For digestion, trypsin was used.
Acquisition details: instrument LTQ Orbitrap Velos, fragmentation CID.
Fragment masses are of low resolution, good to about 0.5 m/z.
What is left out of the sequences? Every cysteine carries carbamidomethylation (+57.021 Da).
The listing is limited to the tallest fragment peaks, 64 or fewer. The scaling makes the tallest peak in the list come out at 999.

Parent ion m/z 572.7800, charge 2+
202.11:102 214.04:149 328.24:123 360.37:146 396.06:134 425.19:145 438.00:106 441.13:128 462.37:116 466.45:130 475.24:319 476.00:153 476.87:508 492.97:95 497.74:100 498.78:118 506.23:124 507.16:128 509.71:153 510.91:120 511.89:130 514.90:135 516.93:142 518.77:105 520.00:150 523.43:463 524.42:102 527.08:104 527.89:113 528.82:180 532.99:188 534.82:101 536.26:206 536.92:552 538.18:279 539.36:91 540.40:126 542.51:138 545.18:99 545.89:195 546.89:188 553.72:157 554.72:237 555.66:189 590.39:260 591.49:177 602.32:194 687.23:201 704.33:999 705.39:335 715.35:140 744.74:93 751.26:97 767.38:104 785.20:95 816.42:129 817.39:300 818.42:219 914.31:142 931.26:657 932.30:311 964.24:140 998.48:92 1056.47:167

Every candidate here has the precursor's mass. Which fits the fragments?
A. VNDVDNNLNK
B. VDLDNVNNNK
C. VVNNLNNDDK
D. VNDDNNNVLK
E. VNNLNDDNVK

Option E, VNNLNDDNVK.

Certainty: very high
Assignments: {"214.04": "b2", "328.24": "b3", "360.37": "y3", "441.13": "b4", "466.45": "y8^2+", "475.24": "y4", "523.43": "y9^2+", "538.18": "b5-17", "539.36": "b5-17 isotope", "590.39": "y5", "704.33": "y6", "705.39": "y6 isotope", "767.38": "b7-18", "785.20": "b7", "817.39": "y7", "931.26": "y8", "932.30": "y8 isotope", "998.48": "b9"}